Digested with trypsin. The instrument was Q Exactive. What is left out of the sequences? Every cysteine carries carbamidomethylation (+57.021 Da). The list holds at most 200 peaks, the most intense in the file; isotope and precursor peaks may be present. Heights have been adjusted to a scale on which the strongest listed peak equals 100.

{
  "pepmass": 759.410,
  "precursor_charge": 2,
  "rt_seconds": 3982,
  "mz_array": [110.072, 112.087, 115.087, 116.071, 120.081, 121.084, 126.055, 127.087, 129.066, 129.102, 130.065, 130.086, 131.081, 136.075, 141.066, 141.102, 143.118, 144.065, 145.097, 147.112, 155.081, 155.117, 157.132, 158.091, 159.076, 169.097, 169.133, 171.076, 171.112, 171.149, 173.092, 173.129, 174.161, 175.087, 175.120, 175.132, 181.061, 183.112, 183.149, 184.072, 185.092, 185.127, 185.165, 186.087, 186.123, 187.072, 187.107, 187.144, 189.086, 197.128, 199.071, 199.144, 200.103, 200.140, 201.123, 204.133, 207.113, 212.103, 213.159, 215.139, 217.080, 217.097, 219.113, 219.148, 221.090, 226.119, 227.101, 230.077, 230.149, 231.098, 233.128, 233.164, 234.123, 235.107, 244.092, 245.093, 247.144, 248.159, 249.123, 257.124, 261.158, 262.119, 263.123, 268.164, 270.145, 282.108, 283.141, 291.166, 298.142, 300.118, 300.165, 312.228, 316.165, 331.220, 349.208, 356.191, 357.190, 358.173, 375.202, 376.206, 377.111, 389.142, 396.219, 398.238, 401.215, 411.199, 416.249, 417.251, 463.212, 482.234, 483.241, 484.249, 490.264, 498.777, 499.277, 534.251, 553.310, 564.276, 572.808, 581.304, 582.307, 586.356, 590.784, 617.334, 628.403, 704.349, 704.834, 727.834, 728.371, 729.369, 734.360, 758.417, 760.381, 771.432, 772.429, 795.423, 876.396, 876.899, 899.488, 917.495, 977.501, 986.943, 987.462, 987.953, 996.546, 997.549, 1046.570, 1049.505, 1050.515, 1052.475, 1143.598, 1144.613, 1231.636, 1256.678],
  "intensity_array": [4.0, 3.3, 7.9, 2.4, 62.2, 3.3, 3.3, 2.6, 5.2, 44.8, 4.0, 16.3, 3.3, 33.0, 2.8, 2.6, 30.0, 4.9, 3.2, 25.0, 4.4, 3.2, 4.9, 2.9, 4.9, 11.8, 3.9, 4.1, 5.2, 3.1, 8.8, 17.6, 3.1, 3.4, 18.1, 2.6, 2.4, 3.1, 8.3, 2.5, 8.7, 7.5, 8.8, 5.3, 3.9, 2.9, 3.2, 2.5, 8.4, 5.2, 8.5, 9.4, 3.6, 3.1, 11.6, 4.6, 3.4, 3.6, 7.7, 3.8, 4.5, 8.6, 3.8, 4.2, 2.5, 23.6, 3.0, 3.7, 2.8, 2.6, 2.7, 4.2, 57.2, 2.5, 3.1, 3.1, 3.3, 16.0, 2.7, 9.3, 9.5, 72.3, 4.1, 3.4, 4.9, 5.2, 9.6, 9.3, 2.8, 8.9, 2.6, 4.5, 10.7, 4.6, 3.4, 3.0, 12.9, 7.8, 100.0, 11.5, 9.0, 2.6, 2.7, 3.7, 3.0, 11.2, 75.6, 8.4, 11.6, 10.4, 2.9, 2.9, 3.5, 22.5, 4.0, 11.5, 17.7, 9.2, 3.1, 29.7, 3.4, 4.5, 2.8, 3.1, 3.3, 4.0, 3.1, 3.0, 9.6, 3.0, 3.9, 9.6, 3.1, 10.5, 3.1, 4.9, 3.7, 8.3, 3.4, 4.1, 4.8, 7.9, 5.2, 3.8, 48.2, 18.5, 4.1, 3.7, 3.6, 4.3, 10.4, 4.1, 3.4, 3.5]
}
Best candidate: NFLFPQGQAVPATK
Probability: 0.99
Modifications: none
Theoretical neutral mass: 1516.8038 Da
Cleavages seen: 9 of 13
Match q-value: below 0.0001
Explained peaks:
* 120.081 = F immonium
* 121.084 = F immonium M+1
* 129.102 = y1-H2O
* 130.086 = y1-NH3
* 141.102 = internal PA-CO
* 143.118 = internal AV-CO
* 145.097 = internal AT-CO
* 147.112 = y1
* 155.081 = internal AT-H2O
* 158.091 = internal QG-CO
* 169.097 = internal PA
* 169.133 = internal VP-CO
* 171.112 = internal AV
* 173.092 = internal AT
* 186.087 = internal QG
* 197.128 = internal VP
* 200.103 = internal QA
* 226.119 = internal PQ
* 230.149 = y2-H2O
* 233.164 = internal FL-CO
* 234.123 = a2
* 248.159 = y2
* 257.124 = internal GQA
* 261.158 = internal FL
* 262.119 = b2
* 263.123 = b2 M+1
* 268.164 = internal AVP
* 270.145 = internal PAT
* 283.141 = internal PQG
* 356.191 = internal GQAV
* 357.190 = b3-H2O
* 358.173 = b3-NH3
* 375.202 = b3
* 376.206 = b3 M+1
* 398.238 = y4-H2O
* 411.199 = internal PQGQ
* 416.249 = y4
* 417.251 = y4 M+1
* 482.234 = internal PQGQA
* 483.241 = internal PQGQA M+1
* 490.264 = y10-NH3²⁺
* 498.777 = y10²⁺
* 499.277 = y10²⁺ M+1
* 581.304 = internal PQGQAV
* 582.307 = internal PQGQAV M+1
* 586.356 = y6
* 771.432 = y8
* 772.429 = y8 M+1
* 899.488 = y9
* 996.546 = y10
* 997.549 = y10 M+1
* 1143.598 = y11
* 1256.678 = y12